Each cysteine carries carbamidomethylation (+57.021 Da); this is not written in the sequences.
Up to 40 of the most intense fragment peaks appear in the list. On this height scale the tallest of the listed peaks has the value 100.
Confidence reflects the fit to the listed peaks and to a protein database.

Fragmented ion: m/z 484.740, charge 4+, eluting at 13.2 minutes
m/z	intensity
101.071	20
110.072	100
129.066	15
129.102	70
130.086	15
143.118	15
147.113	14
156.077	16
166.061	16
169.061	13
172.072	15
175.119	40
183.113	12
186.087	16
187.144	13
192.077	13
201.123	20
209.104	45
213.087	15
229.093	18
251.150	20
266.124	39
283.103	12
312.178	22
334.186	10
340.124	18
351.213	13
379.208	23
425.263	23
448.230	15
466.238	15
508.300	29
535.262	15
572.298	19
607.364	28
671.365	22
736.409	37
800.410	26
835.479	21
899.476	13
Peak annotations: 175.119 = y1 +R | 312.178 = y2 +H | 425.263 = y3 +L | 572.298 = y4 +M[Oxidation] | 671.365 = y5 +V | 800.410 = y6 +E | 899.476 = y7 +V | 209.104 = b2 +AH | 266.124 = b3 +G | 379.208 = b4 +I | 466.238 = b5 +S | 508.300 = y4-CH4SO | 607.364 = y5-CH4SO | 736.409 = y6-CH4SO | 835.479 = y7-CH4SO | 448.230 = b5-H2O | 535.262 = b6-H2O | 351.213 = a4 | 172.072 = int(GN) | 183.113 = int(IS-H2O) | 186.087 = int(QG) | 201.123 = int(IS) | 229.093 = int(GNG) | 251.150 = int(LH) | 101.071 = Imm-Q | 110.072 = Imm-H
ID: AHGISSQGNGQVEVM[Oxidation]LHR (prob. 99%)
Modifications: oxidation on M15
Chemical formula: C79H130N28O27S
Bonds covered: 11 of 17
From protein: Epididymis-specific alpha-mannosidase (MAN2B2, Q9Y2E5)
Position in protein: 778-795

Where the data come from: This sample is of Homo sapiens origin. Sample details: material: primary fibroblasts; treatment: untreated control; extract: cytoplasmic fraction; method: LC-MS/MS data-dependent, Q Exactive, label-free. Protein cleavage by trypsin. Fragmentation type: HCD.